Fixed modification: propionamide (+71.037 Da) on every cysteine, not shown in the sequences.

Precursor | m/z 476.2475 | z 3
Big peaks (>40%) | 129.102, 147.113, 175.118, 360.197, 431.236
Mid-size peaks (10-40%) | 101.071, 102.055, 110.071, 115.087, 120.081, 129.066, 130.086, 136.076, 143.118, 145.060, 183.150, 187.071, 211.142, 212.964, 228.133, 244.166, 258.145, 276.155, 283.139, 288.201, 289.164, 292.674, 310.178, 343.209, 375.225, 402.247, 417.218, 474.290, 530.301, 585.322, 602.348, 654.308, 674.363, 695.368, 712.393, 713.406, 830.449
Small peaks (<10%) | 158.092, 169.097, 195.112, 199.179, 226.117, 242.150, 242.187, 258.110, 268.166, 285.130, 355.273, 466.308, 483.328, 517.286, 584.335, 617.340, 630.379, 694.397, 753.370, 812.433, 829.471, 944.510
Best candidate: AGEEPLGVGSVAAGGR
Match confidence: confident
Close rivals: none
Chemical formula: C59H99N19O22 | Mass error: -0.4 ppm | Intensity explained: 40% | Bond coverage: 11 of 15 | Precursor neutral mass: 1425.721 Da
Peak labels: 175.118: y1 | 289.164: y3 | 360.197: y4 | 431.236: y5 | 530.301: y6 | 617.340: y7 | 674.363: y8 | 830.449: y10 | 585.322: y13^2 | 129.066: b2 | 258.110: b3 | 654.308: b7 | 753.370: b8 | 158.092: y1-NH3 | 812.433: y10-H2O | 101.071: a2 | 242.150: internal VAA | 258.145: internal SVA | 268.166: internal PLG | 102.055: imm. E
Likely co-fragmented peptide: KILQDGGLQVVEK (3+, m/z 476.28): 147.113: y1 | 242.187: b2 | 276.155: y2 | 355.273: b3 | 375.225: y3 | 474.290: y4 | 483.328: b4 | 602.348: y5 | 712.393: b7 | 944.510: y9

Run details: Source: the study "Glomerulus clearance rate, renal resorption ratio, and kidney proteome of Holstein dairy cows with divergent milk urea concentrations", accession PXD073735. Origin (species): Bos taurus. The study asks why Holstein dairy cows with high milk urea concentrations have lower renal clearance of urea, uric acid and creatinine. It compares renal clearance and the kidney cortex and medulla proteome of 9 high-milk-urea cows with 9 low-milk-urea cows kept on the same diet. Digest: trypsin. MS used: Q Exactive HF.